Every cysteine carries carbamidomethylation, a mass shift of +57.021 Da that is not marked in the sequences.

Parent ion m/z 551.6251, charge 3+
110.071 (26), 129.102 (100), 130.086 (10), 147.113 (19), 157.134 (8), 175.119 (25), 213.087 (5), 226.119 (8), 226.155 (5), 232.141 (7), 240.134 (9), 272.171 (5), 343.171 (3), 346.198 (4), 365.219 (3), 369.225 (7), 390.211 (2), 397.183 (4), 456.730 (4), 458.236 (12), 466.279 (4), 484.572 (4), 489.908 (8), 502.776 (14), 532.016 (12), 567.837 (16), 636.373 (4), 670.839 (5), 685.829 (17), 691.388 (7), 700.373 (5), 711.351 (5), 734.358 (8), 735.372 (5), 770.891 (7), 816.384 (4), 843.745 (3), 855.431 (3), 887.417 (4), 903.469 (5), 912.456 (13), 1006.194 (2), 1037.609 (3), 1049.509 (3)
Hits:
1) LAQKYHPDKNPEGR, 99%
Formula: C72H113N23O22 | Theoretical neutral mass: 1651.8431 Da | Bond coverage: 7 of 13 | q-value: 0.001 | Protein match: DnaJ homolog subfamily C member 13 (DNAJC13, O75165) | Organism: Homo sapiens | Precursor neutral mass: 1651.853 Da | Residues whose order the peaks leave open: L1-Q3, K4-Y5, P7-D8, K9-N10, P11-E12
Annotation: y1 = 175.119, y2 = 232.141, y4 = 458.236, y6 = 700.373, y8 = 912.456, y8++ = 456.730, y9 = 1049.509, y11++ = 670.839, y3-H2O = 343.171, a2 = 157.134, imm H = 110.071

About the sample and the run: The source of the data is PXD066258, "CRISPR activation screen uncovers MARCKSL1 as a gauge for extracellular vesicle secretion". The sample comes from Homo sapiens. Digestion enzyme: trypsin. How were the ions fragmented? By HCD.